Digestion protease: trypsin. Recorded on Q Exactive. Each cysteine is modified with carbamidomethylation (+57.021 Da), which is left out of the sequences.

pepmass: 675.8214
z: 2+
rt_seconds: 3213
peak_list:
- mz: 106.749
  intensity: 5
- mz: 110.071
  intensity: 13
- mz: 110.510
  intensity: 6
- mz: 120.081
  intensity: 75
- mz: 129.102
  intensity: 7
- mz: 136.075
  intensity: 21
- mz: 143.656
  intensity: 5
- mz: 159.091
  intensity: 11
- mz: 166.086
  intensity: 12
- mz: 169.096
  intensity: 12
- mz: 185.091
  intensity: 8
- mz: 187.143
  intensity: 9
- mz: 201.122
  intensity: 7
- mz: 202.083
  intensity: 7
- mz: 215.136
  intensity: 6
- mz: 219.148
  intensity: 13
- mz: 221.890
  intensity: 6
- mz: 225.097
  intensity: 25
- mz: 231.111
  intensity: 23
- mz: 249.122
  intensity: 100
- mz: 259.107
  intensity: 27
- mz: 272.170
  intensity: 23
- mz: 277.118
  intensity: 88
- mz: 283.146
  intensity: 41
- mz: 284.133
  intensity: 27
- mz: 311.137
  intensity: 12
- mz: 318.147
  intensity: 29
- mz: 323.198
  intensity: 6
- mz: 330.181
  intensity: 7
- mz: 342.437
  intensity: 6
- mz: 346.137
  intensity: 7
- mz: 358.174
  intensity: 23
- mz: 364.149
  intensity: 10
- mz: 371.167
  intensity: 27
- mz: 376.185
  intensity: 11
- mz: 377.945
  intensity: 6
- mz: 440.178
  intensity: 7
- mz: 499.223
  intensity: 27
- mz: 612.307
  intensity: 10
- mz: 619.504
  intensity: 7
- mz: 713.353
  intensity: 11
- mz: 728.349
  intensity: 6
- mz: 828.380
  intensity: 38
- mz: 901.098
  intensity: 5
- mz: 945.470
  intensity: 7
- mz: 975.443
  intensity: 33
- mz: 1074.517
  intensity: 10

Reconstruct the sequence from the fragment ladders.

The uncharged mass of the precursor at m/z 675.8214 (2+) is 1349.628 Da.

y-ion ladder, read starting at the C-terminus, from H2O plus a proton (19.018):
y2 284.133: +265.115 = perhaps H + Q (order unknown)
y3 371.167: +87.034 = S
y4 499.223: +128.056 = Q
y5 612.307: +113.084 = L/I
y6 713.353: +101.046 = T
y7 828.380: +115.027 = D
y8 975.443: +147.063 = F
y9 1074.517: +99.074 = V
Step from the last y ion to MH+: 276.12 = perhaps E + F (order unknown)

b ladder, starting at 1.007 for a proton, read from the N-terminus:
b2 277.118: +276.111 = perhaps E + F (order unknown)
b3 376.185: +99.067 = V

Partial sequence: [gap 276.111]VFDTLQS[gap 265.115]. Mass does not tell L from I, so L stands for either.

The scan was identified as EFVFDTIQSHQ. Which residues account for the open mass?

276.111 Da is EF, whose residues add up to 276.111.
265.115 Da is HQ, whose residues add up to 265.117.
Peptide mass: 1349.625 Da (calculated).

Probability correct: 99%
Fragment assignments: y2 (284.13), y3 (371.17), y4 (499.22), y5 (612.31), y6 (713.35), y7 (828.38), y8 (975.44), y9 (1074.52), b2 (277.12), b3 (376.19), b2-H2O (259.11), b3-H2O (358.17), a2 (249.12), int(TI-CO) (187.14), int(TI) (215.14), int(SH) (225.10), int(FDT-H2O) (346.14), int(FDT) (364.15), imm H (110.07), imm F (120.08)